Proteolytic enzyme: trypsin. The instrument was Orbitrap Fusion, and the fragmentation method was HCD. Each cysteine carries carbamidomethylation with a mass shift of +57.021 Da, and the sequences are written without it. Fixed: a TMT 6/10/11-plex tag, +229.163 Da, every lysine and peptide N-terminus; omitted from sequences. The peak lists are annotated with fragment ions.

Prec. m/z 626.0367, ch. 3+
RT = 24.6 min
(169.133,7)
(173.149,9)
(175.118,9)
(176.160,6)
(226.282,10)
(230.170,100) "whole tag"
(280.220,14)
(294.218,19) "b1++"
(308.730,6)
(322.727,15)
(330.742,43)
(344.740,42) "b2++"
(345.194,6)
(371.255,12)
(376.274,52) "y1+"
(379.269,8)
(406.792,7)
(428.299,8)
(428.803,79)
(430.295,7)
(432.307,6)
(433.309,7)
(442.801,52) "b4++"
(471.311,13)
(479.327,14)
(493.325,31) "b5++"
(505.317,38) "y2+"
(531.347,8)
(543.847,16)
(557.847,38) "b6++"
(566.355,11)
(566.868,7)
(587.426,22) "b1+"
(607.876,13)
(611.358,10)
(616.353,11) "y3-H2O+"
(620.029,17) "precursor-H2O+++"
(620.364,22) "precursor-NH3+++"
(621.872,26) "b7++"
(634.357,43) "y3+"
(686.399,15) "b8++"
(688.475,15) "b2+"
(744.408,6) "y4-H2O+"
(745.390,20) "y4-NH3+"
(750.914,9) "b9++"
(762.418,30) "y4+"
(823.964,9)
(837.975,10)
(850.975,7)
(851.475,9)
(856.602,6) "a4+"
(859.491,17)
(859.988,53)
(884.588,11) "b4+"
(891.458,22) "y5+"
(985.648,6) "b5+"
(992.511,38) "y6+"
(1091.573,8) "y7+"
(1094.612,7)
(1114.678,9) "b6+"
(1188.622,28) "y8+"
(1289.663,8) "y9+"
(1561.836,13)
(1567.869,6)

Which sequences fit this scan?
KTPVTEQEEK
Confidence: 99%